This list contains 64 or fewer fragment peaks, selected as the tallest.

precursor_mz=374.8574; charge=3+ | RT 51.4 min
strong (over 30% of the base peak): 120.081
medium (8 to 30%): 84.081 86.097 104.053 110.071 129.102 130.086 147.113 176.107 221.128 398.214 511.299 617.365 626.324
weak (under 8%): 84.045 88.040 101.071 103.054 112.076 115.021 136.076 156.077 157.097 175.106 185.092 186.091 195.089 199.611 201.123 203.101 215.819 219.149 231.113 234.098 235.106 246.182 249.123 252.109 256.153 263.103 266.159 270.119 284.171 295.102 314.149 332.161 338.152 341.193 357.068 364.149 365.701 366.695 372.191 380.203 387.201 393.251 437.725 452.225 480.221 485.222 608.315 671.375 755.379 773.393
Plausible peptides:
#1 FTTFDLGGHK 99%
Formula: C52H75N13O15
Monoisotopic mass: 1121.5506 Da
Mass error: -0.2 ppm
Explained intensity: 74%
Cleavages seen: 8 of 9
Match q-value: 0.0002
Stretches of unproven order: F1-T2
Fragment ions:
147.113: y(1)
284.171: y(2)
341.193: y(3)
398.214: y(4)
199.611: y(4)^2+
511.299: y(5)
256.153: y(5)^2+
626.324: y(6)
773.393: y(7)
387.201: y(7)^2+
437.725: y(8)^2+
249.123: b(2)
129.102: y(1)-H2O
130.086: y(1)-NH3
266.159: y(2)-H2O
380.203: y(4)-H2O
608.315: y(6)-H2O
755.379: y(7)-H2O
231.113: b(2)-H2O
332.161: b(3)-H2O
221.128: a(2)
175.106: int TT-CO
185.092: int TT-H2O
195.089: int GH
203.101: int TT
235.106: int FD-CO
252.109: int GGH
263.103: int FD
364.149: int TFD
84.081: imm(K-NH3)
86.097: imm(L/I)
88.040: imm(D)
110.071: imm(H)
120.081: imm(F)

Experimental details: Digestion enzyme: trypsin. Which instrument and fragmentation? Q Exactive HF-X and HCD.